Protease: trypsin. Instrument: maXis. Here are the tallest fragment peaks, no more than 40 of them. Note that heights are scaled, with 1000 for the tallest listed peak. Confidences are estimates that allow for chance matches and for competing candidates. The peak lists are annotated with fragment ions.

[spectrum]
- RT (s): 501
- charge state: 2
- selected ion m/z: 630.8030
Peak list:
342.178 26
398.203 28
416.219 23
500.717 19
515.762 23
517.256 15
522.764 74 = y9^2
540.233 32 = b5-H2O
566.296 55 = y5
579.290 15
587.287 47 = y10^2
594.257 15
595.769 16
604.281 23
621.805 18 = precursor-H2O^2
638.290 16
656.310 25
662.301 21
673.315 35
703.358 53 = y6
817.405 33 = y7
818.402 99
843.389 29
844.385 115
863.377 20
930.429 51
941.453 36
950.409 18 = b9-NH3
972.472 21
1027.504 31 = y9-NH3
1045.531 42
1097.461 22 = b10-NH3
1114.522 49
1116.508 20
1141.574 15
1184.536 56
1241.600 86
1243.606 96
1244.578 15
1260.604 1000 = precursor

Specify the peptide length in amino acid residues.
11 amino acid residues.

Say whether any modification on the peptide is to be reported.
No, none.

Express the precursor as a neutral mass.
First m/z − 1.00728, then × 2: 1259.591 Da.

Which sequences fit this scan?
SENINHNSAFK (0.99)